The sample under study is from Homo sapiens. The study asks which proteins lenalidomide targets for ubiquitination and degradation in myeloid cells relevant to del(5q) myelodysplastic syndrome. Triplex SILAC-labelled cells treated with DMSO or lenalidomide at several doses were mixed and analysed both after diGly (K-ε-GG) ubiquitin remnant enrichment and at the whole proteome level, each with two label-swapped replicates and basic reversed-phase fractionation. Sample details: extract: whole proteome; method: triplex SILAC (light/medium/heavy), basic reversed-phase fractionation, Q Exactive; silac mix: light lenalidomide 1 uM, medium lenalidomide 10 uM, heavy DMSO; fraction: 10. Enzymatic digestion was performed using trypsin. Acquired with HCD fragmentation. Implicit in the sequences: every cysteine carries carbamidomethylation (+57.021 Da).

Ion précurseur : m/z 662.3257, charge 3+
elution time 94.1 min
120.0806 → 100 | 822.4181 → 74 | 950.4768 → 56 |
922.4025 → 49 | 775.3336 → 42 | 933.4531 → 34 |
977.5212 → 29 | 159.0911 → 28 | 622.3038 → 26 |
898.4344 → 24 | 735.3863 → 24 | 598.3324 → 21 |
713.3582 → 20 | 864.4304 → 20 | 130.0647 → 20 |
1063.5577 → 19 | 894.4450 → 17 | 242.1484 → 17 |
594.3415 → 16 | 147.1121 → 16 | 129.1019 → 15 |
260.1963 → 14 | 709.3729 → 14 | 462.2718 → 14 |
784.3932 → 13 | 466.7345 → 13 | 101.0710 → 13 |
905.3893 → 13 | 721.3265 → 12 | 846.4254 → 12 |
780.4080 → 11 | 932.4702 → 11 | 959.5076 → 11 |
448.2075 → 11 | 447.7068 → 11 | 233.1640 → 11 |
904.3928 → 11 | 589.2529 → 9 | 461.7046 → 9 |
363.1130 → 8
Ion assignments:
immonium F 120.0806
y7+ 822.4181
y8+ 950.4768
b8+ 922.4025
b7+ 775.3336
y8-NH3+ 933.4531
immonium W 159.0911
y5+ 622.3038
y6+ 735.3863
y9+ 1063.5577
int. IQ 242.1484
y1+ 147.1121
y1-H2O+ 129.1019
y2+ 260.1963
y4+ 462.2718
y8-H2O++ 466.7345
immonium Q 101.0710
y8-H2O+ 932.4702
b8-H2O+ 904.3928
b6+ 589.2529
b8++ 461.7046
int. CAM 363.1130
Rank 1: NSKDGSWFIQSLCAMLK
Estimated confidence: 99%
PTMs: only the fixed ones
Molecular formula: C87H137N23O26S2
Theoretical neutral mass: 1983.9547 Da
Measured neutral mass: 1983.955 Da
Order taken from the database: N1-S6, A14-M15